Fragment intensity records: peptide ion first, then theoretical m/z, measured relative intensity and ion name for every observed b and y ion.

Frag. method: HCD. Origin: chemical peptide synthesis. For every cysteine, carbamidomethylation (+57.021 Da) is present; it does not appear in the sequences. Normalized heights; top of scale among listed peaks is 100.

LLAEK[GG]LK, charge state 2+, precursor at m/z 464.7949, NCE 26
702.414 | 100.00 = y5
227.175 | 23.00 = b2
815.499 | 20.00 = y6
631.377 | 12.00 = y4
502.335 | 6.00 = y3
408.253 | 5.00 = y6++
147.113 | 4.00 = y1
260.197 | 3.00 = y2
298.213 | 3.00 = b3
351.711 | 2.00 = y5++
669.393 | 1.00 = b5
782.477 | 1.00 = b6

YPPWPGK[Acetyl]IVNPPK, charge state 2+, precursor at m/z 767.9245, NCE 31
686.393 | 100.00 = y12++
991.594 | 73.00 = y9
1274.726 | 60.99 = y11
341.218 | 43.99 = y3
261.123 | 26.00 = b2
544.255 | 12.00 = b4
455.261 | 11.00 = y4
496.300 | 11.00 = y9++
358.176 | 10.00 = b3
244.166 | 8.00 = y2
637.866 | 8.00 = y11++
1177.673 | 8.00 = y10
554.330 | 6.00 = y5
589.340 | 6.00 = y10++
894.541 | 5.00 = y8
1194.631 | 4.00 = b10
667.414 | 3.00 = y6
147.113 | 2.00 = y1
868.435 | 2.00 = b7
981.519 | 2.00 = b8

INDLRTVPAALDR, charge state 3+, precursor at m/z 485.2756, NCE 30
670.868 | 100.00 = y12++
642.357 | 95.02 = y6
321.682 | 60.01 = y6++
556.333 | 46.00 = y10++
613.846 | 43.99 = y11++
545.304 | 33.01 = y5
474.267 | 27.00 = y4
812.462 | 25.00 = b7
713.394 | 22.00 = b6
175.119 | 15.00 = y1
228.134 | 9.00 = b2
403.230 | 9.00 = y3
357.201 | 8.00 = b6++
290.146 | 4.00 = y2
612.346 | 4.00 = b5
343.161 | 3.00 = b3
406.735 | 3.00 = b7++
499.791 | 3.00 = y9++
741.425 | 2.00 = y7
842.473 | 2.00 = y8
237.637 | 1.00 = y4++
306.677 | 1.00 = b5++

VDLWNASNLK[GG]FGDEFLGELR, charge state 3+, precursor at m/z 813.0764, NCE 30
1182.579 | 100.00 = y10
1035.510 | 93.99 = y9
474.267 | 58.98 = y4
962.482 | 49.00 = y16++
215.103 | 37.99 = b2
587.351 | 37.99 = y5
734.420 | 37.01 = y6
328.187 | 35.01 = b3
1055.521 | 32.01 = y17++
863.462 | 30.00 = y7
905.460 | 28.00 = y15++
712.862 | 27.00 = y11++
978.489 | 27.00 = y8
288.203 | 23.00 = y2
869.942 | 22.00 = y14++
1424.717 | 18.01 = y11
514.266 | 16.00 = b4
628.325 | 15.00 = b10++
769.404 | 13.00 = y12++
1013.505 | 13.00 = b9
175.119 | 10.00 = y1
699.346 | 10.00 = b6
826.426 | 7.00 = y13++
1112.063 | 7.00 = y18++
417.246 | 5.00 = y3
591.793 | 5.00 = y10++
1169.577 | 5.00 = y19++
1537.801 | 4.00 = y12
900.421 | 3.00 = b8
1255.643 | 3.00 = b10
786.378 | 2.00 = b7
852.405 | 2.00 = b14++
1075.513 | 2.00 = b18++
1651.844 | 2.00 = y13
1738.876 | 2.00 = y14

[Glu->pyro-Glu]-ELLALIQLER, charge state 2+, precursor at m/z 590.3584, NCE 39
338.207 | 100.00 = b3
658.388 | 79.98 = y5
545.304 | 52.98 = y4
771.472 | 52.00 = y6
409.245 | 43.99 = b4
175.119 | 29.00 = y1
842.509 | 29.00 = y7
417.246 | 16.00 = y3
304.162 | 9.00 = y2
225.123 | 6.00 = b2
522.329 | 4.00 = b5
955.594 | 4.00 = y8
329.698 | 1.00 = y5++

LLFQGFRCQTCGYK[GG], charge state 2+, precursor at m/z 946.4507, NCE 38
261.156 | 100.00 = y1
227.175 | 42.99 = b2
424.219 | 29.00 = y2
1390.599 | 23.00 = y10
1468.682 | 14.00 = b12
1518.658 | 13.00 = y11
862.493 | 12.00 = b7
481.241 | 9.00 = y3
1333.578 | 9.00 = y9
1186.509 | 8.00 = y8
1665.726 | 8.00 = y12
1150.583 | 7.00 = b9
1251.630 | 7.00 = b10
641.271 | 6.00 = y4
1411.661 | 6.00 = b11
1022.524 | 5.00 = b8
374.244 | 4.00 = b3

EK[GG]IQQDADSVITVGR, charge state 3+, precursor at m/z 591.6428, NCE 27
545.341 | 100.00 = y5
432.257 | 52.98 = y4
846.468 | 27.00 = y8
731.441 | 18.01 = y7
644.409 | 17.00 = y6
856.416 | 15.00 = b6
331.209 | 12.00 = y3
927.453 | 12.00 = b7
464.230 | 10.00 = b7++
232.140 | 8.00 = y2
428.712 | 8.00 = b6++
1129.512 | 8.00 = b9
565.260 | 7.00 = b9++
1228.580 | 7.00 = b10
485.272 | 6.00 = b3
917.505 | 6.00 = y9
175.119 | 5.00 = y1
273.174 | 5.00 = y5++
372.188 | 5.00 = b2
613.330 | 5.00 = b4
741.389 | 5.00 = b5
1032.532 | 5.00 = y10
1042.480 | 4.00 = b8
521.744 | 3.00 = b8++
614.794 | 3.00 = b10++
371.198 | 2.00 = b5++

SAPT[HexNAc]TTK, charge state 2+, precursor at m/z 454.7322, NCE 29
159.076 | 100.00 = b2
750.388 | 89.01 = y5
349.208 | 58.01 = y3
375.698 | 27.00 = y5++
248.160 | 26.00 = y2
147.113 | 16.00 = y1
256.129 | 6.00 = b3